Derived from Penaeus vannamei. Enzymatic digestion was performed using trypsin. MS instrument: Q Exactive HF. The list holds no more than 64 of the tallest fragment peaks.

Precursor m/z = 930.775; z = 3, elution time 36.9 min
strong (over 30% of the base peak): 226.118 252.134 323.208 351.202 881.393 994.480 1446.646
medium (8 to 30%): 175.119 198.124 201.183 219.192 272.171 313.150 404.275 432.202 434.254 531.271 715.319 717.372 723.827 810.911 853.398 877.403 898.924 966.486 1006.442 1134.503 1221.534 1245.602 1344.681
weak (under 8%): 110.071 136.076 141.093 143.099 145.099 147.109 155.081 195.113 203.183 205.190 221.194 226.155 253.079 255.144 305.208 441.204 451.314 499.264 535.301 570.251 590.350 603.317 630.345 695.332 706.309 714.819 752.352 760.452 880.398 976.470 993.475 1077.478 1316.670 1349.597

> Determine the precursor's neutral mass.
(m/z − 1.00728) × 3 = 2789.303 Da.

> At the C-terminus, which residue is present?
R, arginine.

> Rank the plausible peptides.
{"(itraq8)-ETC(cam)GELPPGVPQSGAEC(cam)SVVC(cam)PR": "99%"}

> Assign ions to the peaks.
994.480 b6, 881.393 b5, 1446.646 y13, 252.134 internal PPG, 351.202 internal PPGV, 226.118 internal PQ, 1221.534 y11, 432.202 y3, 723.827 y13^2+, 272.171 y2, 898.924 y17^2+, 434.254 b1, 877.403 y7, 1134.503 y10, 175.119 y1, 1344.681 b10, 531.271 y4, 966.486 a6, 313.150 internal PQS, 1006.442 y8, 717.372 y6, 198.124 internal PQ-28, 1245.602 b9, 853.398 a5, 715.319 y13-17^2+, 752.352 b4, 695.332 b3, 155.081 internal PG, 535.301 b2, 1077.478 y9, 714.819 y13-18^2+, 976.470 b6-18, 255.144 y2-17, 570.251 internal PQSGAE, 1349.597 y12, 630.345 y5, 195.113 internal PP

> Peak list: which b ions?
b1, b2, b3, b4, b5, b6, b9 and b10.